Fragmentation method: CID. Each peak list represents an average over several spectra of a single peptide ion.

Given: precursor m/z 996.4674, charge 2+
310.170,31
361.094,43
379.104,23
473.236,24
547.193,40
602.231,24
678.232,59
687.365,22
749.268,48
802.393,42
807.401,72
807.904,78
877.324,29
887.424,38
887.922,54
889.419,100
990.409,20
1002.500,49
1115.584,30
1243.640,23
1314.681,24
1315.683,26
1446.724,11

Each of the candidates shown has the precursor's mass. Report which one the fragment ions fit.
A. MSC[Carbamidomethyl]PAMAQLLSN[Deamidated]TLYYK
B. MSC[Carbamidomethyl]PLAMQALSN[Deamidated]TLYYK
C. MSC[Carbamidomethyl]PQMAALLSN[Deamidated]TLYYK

Option A, MSC[Carbamidomethyl]PAMAQLLSN[Deamidated]TLYYK. How many b and y ions does each candidate match? 17 for A, 10 for B and 12 for C.

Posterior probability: 99%
Annotation: 889.42 (y7); 807.90 (y14 2+ isotope); 807.40 (y14 2+); 678.23 (b6); 887.92 (y15 2+ isotope); 1002.50 (y8); 749.27 (b7); 361.09 (b3-H2O); 802.39 (y6); 547.19 (b5); 887.42 (y15 2+); 310.17 (y2); 1115.58 (y9); 877.32 (b8); 1315.68 (y11 isotope); 1314.68 (y11); 473.24 (y3); 379.10 (b3); 1243.64 (y10); 687.37 (y5); 990.41 (b9)